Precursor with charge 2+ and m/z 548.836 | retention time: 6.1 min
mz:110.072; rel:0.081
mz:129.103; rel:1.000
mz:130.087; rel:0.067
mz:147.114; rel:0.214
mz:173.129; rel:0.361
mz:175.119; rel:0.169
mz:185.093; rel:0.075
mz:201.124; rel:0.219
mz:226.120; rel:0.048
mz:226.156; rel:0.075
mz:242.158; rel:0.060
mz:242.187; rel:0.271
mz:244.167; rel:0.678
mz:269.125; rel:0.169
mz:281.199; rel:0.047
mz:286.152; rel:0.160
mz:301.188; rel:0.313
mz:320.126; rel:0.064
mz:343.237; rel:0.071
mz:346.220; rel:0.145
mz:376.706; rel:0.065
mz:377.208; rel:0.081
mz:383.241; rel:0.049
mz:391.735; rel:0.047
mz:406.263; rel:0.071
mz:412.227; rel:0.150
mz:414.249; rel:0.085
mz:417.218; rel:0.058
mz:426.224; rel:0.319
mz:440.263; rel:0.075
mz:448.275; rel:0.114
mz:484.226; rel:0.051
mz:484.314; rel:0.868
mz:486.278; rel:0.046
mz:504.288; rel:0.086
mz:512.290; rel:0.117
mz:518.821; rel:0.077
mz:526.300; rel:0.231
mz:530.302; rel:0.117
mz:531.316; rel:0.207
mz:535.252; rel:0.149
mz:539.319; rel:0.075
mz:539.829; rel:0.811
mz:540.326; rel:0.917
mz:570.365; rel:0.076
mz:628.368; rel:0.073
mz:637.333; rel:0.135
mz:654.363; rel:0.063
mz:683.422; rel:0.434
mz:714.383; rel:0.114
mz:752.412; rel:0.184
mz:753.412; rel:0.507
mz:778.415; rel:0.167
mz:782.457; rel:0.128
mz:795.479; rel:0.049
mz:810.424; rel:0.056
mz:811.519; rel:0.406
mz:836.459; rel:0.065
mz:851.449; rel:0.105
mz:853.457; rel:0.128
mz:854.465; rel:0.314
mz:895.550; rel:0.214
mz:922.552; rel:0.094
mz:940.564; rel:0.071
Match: TVLKQPQPGK via the M+1 peak
Assignment confidence: 90%
Could also be: ERKPLLQGR, probability 5%
Chemical formula: C49H86N14O14 | Monoisotopic mass: 1094.6448 Da | Matched intensity: 41% | Bond coverage: 6 of 9 | Observed mass: 1095.657 Da (M+1 peak) | Stretches of unproven order: T1-V2, P6-Q7, P8-G9
Assignments, assuming the first: 129.103 [y1-H2O]; 130.087 [y1-NH3]; 147.114 [y1]; 173.129 [a2]; 201.124 [b2]; 301.188 [y3]; 391.735 [y7++]; 412.227 [y4-NH3]; 448.275 [y8++]; 526.300 [y5]; 539.319 [p-H2O++]; 539.829 [p-NH3++]; 540.326 [p-NH3++ isotope]; 570.365 [b5]; 637.333 [y6-NH3]; 654.363 [y6]; 782.457 [y7]; 795.479 [b7]; 895.550 [y8]
Probably co-isolated: LKTPSQPPAR [z=2] - 175.119 [y1]; 242.187 [b2]; 343.237 [b3]; 440.263 [y4]; 752.412 [y7]; 853.457 [y8]

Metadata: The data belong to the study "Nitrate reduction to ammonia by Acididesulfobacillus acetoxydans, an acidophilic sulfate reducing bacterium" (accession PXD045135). Origin (species): Acididesulfobacillus acetoxydans. The sample: strain: DSM 29876; material: cells; medium: anoxic basal medium with glycerol and yeast extract; time: mid-exponential phase; treatment: nitrate as electron acceptor (20 mM nitrate). Protein cleavage by trypsin. MS2 spectra: HCD, acquired on Orbitrap Exploris 480.